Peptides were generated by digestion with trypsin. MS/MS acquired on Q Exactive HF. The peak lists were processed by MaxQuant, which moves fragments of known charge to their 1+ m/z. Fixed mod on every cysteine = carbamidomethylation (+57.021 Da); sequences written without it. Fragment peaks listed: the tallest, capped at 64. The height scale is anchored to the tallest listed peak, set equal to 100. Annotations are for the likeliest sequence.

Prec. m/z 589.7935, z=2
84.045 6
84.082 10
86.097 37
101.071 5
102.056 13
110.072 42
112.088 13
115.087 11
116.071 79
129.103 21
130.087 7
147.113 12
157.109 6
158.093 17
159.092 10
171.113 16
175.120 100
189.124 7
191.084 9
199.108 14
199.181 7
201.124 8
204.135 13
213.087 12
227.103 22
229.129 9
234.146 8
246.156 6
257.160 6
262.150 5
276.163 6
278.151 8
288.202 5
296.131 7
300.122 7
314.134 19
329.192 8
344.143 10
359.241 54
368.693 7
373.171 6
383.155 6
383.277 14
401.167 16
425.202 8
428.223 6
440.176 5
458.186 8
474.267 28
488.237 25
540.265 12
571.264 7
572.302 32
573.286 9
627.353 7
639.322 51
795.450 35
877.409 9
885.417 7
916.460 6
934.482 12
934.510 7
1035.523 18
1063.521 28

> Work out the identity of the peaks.
84.045 -> immonium E-H2O, 102.056 -> immonium E, 112.088 -> immonium R-NH3, 115.087 -> a2, 116.071 -> y1, 227.103 -> y2-H2O, 368.693 -> b7++, 425.202 -> y4-H2O, 428.223 -> b4, 540.265 -> y5, 639.322 -> b6, 916.460 -> b9-H2O, 934.482 -> b9, 1035.523 -> a10, 1063.521 -> b10

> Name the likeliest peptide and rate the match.
AAERPNPPTEP
Conf.: near certain, 99%